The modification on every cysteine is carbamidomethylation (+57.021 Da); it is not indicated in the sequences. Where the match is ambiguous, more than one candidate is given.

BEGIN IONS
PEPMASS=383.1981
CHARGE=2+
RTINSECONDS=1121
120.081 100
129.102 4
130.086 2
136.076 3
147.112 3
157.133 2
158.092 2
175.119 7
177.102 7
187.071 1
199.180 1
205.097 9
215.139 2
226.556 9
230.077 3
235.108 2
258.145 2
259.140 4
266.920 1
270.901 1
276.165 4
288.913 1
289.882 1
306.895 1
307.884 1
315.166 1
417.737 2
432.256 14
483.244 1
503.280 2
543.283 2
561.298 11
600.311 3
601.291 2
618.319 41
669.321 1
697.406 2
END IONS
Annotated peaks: immonium F at 120.081, y6 at 618.319, y4 at 432.256, y5 at 561.298, b2 at 205.097, a2 at 177.102, y1 at 175.119, y2 at 276.165, y2-NH3 at 259.140, y6-H2O at 600.311, y6-NH3 at 601.291, GVT internal at 258.145, y5-H2O at 543.283, y1-NH3 at 158.092, GE internal at 187.071
ID: FGEGVTR (very strong)
PTMs: none; Molecular formula: C33H52N10O11; Precursor error: -0.1 ppm; Bond coverage: 5 of 6; Precursor neutral mass: 764.382 Da

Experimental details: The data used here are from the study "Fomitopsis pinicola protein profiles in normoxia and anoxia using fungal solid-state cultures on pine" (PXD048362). Origin (species): Fomitopsis pinicola. Digestion enzyme: trypsin. Recorded on Orbitrap Exploris 480.